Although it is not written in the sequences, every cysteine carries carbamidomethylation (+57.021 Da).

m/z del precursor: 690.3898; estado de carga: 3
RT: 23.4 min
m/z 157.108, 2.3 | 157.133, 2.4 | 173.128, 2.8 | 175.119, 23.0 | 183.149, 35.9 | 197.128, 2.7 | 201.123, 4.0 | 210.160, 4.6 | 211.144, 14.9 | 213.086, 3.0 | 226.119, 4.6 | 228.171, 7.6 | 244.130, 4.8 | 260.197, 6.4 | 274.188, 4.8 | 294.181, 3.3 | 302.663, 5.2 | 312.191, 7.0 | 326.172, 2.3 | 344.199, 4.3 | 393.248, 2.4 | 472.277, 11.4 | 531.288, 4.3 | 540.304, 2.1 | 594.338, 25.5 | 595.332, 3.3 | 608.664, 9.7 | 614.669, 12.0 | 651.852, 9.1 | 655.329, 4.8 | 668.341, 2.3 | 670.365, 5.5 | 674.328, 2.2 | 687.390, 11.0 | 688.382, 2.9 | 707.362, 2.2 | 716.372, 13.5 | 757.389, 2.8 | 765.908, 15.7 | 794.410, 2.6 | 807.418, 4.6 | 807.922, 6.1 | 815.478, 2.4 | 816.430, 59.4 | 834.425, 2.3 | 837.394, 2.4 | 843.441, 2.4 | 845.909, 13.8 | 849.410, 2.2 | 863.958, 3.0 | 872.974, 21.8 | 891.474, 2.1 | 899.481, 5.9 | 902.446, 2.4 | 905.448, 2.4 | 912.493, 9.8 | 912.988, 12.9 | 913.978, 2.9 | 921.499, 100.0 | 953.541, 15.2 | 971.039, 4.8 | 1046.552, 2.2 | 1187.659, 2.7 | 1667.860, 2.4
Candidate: KVPLTVEDCVIKPGTTRR - very high, 99%
Mods: only the fixed ones | Monoisotopic mass: 2068.1463 Da | Precursor error: +0.6 ppm | Backbone bonds with an ion: 11 of 17 | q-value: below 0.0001 | Order not shown by the fragments: C9-I11, P13-R17
Marked peaks: 175.119 -> y1 +R | 687.390 -> y6 | 344.199 -> y6++ | 815.478 -> y7 +K | 1187.659 -> y10 +CVI | 594.338 -> y10++ | 651.852 -> y11++ +D | 716.372 -> y12++ +E | 765.908 -> y13++ +V | 816.430 -> y14++ +T | 872.974 -> y15++ +L | 921.499 -> y16++ +P | 614.669 -> y16+++ | 971.039 -> y17++ +V | 228.171 -> b2 +KV | 157.108 -> y1-H2O | 670.365 -> y6-NH3 | 707.362 -> y12-H2O++ | 757.389 -> y13-NH3++ | 807.922 -> y14-NH3++ | 912.493 -> y16-H2O++ | 912.988 -> y16-NH3++ | 210.160 -> b2-H2O | 211.144 -> b2-NH3 | 173.128 -> internal TV-CO | 197.128 -> internal VP | 201.123 -> internal TV | 294.181 -> internal PLT-H2O | 312.191 -> internal PLT | 540.304 -> internal PLTVE | 655.329 -> internal PLTVED

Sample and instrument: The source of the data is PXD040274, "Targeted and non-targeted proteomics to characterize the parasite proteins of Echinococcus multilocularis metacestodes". The sample derives from Echinococcus multilocularis. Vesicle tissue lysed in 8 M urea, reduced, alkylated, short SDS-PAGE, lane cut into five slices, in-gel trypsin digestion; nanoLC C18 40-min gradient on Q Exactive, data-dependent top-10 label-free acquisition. Sample conditions: material: metacestode vesicle tissue; method: nanoLC C18, Q Exactive, data-dependent label-free. Protease for the digest: trypsin. Fragmentation: HCD.